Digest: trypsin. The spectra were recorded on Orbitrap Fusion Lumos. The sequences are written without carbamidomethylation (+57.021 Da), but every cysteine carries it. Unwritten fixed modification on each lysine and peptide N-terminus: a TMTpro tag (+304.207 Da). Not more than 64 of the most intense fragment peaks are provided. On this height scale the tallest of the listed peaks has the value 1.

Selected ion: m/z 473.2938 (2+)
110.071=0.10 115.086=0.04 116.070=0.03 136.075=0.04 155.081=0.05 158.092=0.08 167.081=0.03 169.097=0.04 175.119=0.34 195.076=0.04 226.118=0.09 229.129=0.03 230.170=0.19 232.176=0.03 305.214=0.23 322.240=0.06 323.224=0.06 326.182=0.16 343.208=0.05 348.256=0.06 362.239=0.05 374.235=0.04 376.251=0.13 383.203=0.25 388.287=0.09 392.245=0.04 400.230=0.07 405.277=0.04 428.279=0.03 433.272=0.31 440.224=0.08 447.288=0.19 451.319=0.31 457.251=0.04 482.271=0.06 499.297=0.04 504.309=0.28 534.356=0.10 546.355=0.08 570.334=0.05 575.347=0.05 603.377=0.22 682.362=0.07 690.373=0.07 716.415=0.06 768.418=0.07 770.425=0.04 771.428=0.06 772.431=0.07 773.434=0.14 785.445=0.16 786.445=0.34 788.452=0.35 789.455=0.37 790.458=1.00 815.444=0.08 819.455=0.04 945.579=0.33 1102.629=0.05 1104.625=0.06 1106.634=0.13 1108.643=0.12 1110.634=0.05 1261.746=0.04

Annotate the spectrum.
y1 = 175.119 | y3 = 343.208 | y4 = 400.230 | y5 = 499.297 | y6 = 570.334 | b1 = 376.251 | b2 = 447.288 | b3 = 546.355 | b4 = 603.377 | y1-NH3 = 158.092 | y2-NH3 = 229.129 | y3-NH3 = 326.182 | y4-NH3 = 383.203 | y5-NH3 = 482.271 | a1 = 348.256 | prec = 945.579 | internal-GPA = 226.118 | cleaved tag = 305.214

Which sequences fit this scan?
1) AAVGPAR | high

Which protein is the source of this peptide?
FMR1 autosomal homolog 2 (Fxr2, A0A991EKZ2), residues 28 to 34.

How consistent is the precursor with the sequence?
Compared with the calculated m/z (473.2937), the error amounts to +0.3 ppm.

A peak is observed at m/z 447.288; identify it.
m/z 447.288 corresponds to b2, i.e. the first 2 residues (AA), charge 1+.